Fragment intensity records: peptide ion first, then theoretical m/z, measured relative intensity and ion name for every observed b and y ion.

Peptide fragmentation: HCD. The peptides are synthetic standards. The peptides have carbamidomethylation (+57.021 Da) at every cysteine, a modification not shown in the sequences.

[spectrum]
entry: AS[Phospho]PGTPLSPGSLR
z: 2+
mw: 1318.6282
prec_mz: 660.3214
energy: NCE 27
x=175.119 abundance=2 label=y1
x=239.043 abundance=2 label=b2
x=413.743 abundance=7 label=y8 2+
x=464.267 abundance=2 label=y9 2+
x=494.165 abundance=2 label=b5
x=529.309 abundance=12 label=y5
x=541.304 abundance=27 label=y11 2+
x=616.341 abundance=12 label=y6
x=729.425 abundance=3 label=y7
x=826.478 abundance=100 label=y8
x=927.526 abundance=4 label=y9
x=984.547 abundance=7 label=y10
x=1081.600 abundance=1 label=y11

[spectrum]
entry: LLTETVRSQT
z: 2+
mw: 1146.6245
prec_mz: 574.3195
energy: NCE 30
x=120.066 abundance=4 label=y1
x=227.175 abundance=44 label=b2
x=328.223 abundance=10 label=b3
x=335.156 abundance=2 label=y3
x=457.266 abundance=1 label=b4
x=461.235 abundance=4 label=y8 2+
x=491.257 abundance=12 label=y4
x=590.326 abundance=14 label=y5
x=691.373 abundance=41 label=y6
x=813.483 abundance=3 label=b7
x=820.416 abundance=28 label=y7
x=900.515 abundance=1 label=b8
x=921.464 abundance=100 label=y8
x=1028.573 abundance=1 label=b9
x=1034.548 abundance=8 label=y9

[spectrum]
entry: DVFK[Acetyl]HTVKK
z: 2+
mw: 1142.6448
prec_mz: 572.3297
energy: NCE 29
x=147.113 abundance=40 label=y1
x=215.103 abundance=30 label=b2
x=275.208 abundance=25 label=y2
x=362.171 abundance=5 label=b3
x=374.276 abundance=8 label=y3
x=391.748 abundance=9 label=y6 2+
x=465.282 abundance=100 label=y7 2+
x=475.324 abundance=15 label=y4
x=514.816 abundance=30 label=y8 2+
x=532.277 abundance=7 label=b4
x=612.383 abundance=42 label=y5
x=669.336 abundance=15 label=b5
x=770.383 abundance=17 label=b6
x=782.488 abundance=36 label=y6
x=869.452 abundance=22 label=b7
x=929.557 abundance=56 label=y7
x=997.547 abundance=15 label=b8

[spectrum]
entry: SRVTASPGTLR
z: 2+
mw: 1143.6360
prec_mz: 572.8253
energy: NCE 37
x=175.119 abundance=96 label=y1
x=244.140 abundance=41 label=b2
x=272.166 abundance=3 label=y5 2+
x=288.203 abundance=8 label=y2
x=343.209 abundance=5 label=b3
x=351.201 abundance=3 label=y7 2+
x=378.704 abundance=4 label=b8 2+
x=429.227 abundance=7 label=b9 2+
x=444.257 abundance=4 label=b4
x=446.272 abundance=4 label=y4
x=515.294 abundance=13 label=b5
x=529.309 abundance=9 label=y10 2+
x=543.325 abundance=59 label=y5
x=602.326 abundance=59 label=b6
x=630.357 abundance=47 label=y6
x=701.394 abundance=52 label=y7
x=756.400 abundance=27 label=b8
x=802.442 abundance=100 label=y8
x=857.448 abundance=45 label=b9
x=901.510 abundance=91 label=y9
x=970.532 abundance=16 label=b10

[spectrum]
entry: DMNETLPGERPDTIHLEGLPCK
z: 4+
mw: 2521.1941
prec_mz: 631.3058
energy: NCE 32
x=147.113 abundance=8 label=y1
x=247.075 abundance=21 label=b2
x=307.143 abundance=7 label=y2
x=361.118 abundance=7 label=b3
x=404.196 abundance=52 label=y3
x=477.247 abundance=19 label=y8 2+
x=490.160 abundance=4 label=b4
x=512.605 abundance=1 label=y13 3+
x=517.280 abundance=2 label=y4
x=533.789 abundance=1 label=y9 2+
x=574.302 abundance=11 label=y5
x=574.626 abundance=3 label=y15 3+
x=584.313 abundance=6 label=y10 2+
x=606.977 abundance=96 label=y16 3+
x=644.672 abundance=25 label=y17 3+
x=678.354 abundance=14 label=y18 3+
x=703.344 abundance=16 label=y6
x=721.369 abundance=12 label=y19 3+
x=759.383 abundance=12 label=y20 3+
x=768.404 abundance=2 label=y13 2+
x=816.428 abundance=16 label=y7
x=861.436 abundance=6 label=y15 2+
x=909.962 abundance=100 label=y16 2+
x=953.487 abundance=6 label=y8
x=966.504 abundance=10 label=y17 2+
x=1017.028 abundance=14 label=y18 2+
x=1081.549 abundance=1 label=y19 2+
x=1167.619 abundance=2 label=y10

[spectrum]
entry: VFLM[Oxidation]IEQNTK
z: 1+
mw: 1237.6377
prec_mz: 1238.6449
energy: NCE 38
x=147.113 abundance=9 label=y1
x=247.144 abundance=100 label=b2
x=248.160 abundance=15 label=y2
x=360.228 abundance=58 label=b3
x=362.203 abundance=17 label=y3
x=490.262 abundance=8 label=y4
x=507.264 abundance=18 label=b4
x=619.305 abundance=12 label=y5
x=620.348 abundance=2 label=b5
x=732.389 abundance=4 label=y6